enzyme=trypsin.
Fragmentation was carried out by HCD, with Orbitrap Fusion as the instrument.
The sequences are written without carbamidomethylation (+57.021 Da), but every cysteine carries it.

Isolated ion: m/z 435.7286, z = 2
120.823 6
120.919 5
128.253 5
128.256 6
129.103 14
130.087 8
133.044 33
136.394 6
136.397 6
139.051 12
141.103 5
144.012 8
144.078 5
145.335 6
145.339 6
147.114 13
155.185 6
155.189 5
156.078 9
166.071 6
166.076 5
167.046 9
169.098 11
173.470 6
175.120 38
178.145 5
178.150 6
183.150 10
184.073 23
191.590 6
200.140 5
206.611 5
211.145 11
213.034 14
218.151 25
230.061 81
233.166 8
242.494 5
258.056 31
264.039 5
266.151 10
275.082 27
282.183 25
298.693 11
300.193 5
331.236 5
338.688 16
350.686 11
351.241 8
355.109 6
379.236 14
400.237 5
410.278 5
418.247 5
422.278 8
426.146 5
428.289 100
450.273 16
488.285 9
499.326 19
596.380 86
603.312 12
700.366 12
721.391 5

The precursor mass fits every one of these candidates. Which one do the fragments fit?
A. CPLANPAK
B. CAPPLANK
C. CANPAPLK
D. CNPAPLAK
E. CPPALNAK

Which one? D, CNPAPLAK. A count of matched b and y ions gives 2 for A, 1 for B, 2 for C, 8 for D and 2 for E.

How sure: secure
Matched peaks: [(129.103, "y(1)-H2O+"), (130.087, "y(1)-NH3+"), (133.044, "a(1)+"), (141.103, "int(PA-CO)"), (147.114, "y(1)+"), (169.098, "int(PA)"), (183.150, "int(PL-CO)"), (200.140, "y(2)-H2O+"), (211.145, "int(PL)"), (218.151, "y(2)+"), (258.056, "b(2)-NH3+"), (266.151, "int(PAP)"), (275.082, "b(2)+"), (282.183, "int(APL)"), (298.693, "y(6)++"), (331.236, "y(3)+"), (355.109, "b(3)-NH3+"), (379.236, "int(PAPL)"), (410.278, "y(4)-H2O+"), (426.146, "b(4)-NH3+"), (428.289, "y(4)+"), (450.273, "int(PAPLA)"), (499.326, "y(5)+"), (596.380, "y(6)+")]